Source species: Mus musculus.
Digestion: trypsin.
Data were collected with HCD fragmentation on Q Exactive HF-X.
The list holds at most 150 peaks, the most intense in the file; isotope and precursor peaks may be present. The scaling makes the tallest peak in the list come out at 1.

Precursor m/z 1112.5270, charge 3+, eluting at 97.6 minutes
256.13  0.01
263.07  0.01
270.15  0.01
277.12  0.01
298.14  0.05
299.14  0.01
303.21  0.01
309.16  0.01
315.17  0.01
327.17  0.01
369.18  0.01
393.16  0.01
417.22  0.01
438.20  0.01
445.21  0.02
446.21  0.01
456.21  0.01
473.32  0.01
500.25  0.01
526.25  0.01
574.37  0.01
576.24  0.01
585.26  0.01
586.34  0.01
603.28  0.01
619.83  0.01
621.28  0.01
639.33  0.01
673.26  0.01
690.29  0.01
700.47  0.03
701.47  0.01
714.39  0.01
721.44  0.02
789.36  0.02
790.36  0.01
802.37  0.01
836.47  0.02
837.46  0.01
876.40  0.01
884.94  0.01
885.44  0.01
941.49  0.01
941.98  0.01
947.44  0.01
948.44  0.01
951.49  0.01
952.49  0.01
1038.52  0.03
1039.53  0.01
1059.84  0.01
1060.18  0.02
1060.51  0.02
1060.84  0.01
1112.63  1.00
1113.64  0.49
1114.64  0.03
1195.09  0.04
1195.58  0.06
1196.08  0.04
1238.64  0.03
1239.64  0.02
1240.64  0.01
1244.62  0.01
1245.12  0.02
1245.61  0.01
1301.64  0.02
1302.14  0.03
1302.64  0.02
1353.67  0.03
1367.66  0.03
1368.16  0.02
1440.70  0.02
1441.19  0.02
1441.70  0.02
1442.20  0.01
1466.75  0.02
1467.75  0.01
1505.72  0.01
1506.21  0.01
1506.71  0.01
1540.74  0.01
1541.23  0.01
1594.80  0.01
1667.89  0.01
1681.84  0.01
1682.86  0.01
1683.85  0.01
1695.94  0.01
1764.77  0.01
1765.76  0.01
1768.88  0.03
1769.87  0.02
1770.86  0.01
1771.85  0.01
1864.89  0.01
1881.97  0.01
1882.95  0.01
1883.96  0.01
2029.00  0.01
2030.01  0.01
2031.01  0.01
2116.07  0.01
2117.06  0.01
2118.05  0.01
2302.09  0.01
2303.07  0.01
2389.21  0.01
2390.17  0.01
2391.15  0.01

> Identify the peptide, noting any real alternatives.
SAPAEFMNVSGESFISSQLDSLSDDFTGLRK
Conf.: 99%

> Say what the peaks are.
256.13 -> b3; 277.12 -> EF internal; 298.14 -> PAE internal; 299.14 -> PAE internal iso1; 303.21 -> y2; 309.16 -> b4-H2O; 327.17 -> b4; 369.18 -> APAE internal; 438.20 -> b5-H2O; 445.21 -> PAEF internal; 446.21 -> PAEF internal iso1; 456.21 -> b5; 473.32 -> y4; 574.37 -> y5; 585.26 -> b6-H2O; 603.28 -> b6; 619.83 -> y11++; 690.29 -> PAEFMN internal; 721.44 -> y6; 836.47 -> y7; 837.46 -> y7 iso1; 884.94 -> y16++; 885.44 -> y16++ iso1; 941.49 -> y17++; 941.98 -> y17++ iso1; 947.44 -> b9; 948.44 -> b9 iso1; 951.49 -> y8; 952.49 -> y8 iso1; 1038.52 -> y9; 1039.53 -> y9 iso1; 1059.84 -> y29+++; 1060.18 -> y29+++ iso1; 1060.51 -> y29+++ iso2; 1060.84 -> y29+++ iso3; 1195.09 -> y22++; 1195.58 -> y22++ iso1; 1196.08 -> y22++ iso2; 1238.64 -> y11; 1239.64 -> y11 iso1; 1240.64 -> y11 iso2; 1244.62 -> y23++; 1245.12 -> y23++ iso1; 1245.61 -> y23++ iso2; 1301.64 -> y24++; 1302.14 -> y24++ iso1; 1302.64 -> y24++ iso2; 1353.67 -> y12; 1440.70 -> y26++; 1441.19 -> y26++ iso1; 1441.70 -> y26++ iso2; 1442.20 -> y26++ iso3; 1466.75 -> y13; 1467.75 -> y13 iso1; 1540.74 -> y28++; 1541.23 -> y28++ iso1; 1594.80 -> y14; 1681.84 -> y15; 1682.86 -> y15 iso1; 1683.85 -> y15 iso2; 1768.88 -> y16; 1769.87 -> y16 iso1; 1770.86 -> y16 iso2; 1881.97 -> y17; 2029.00 -> y18; 2030.01 -> y18 iso1; 2031.01 -> y18 iso2; 2116.07 -> y19; 2117.06 -> y19 iso1; 2118.05 -> y19 iso2; 2302.09 -> y21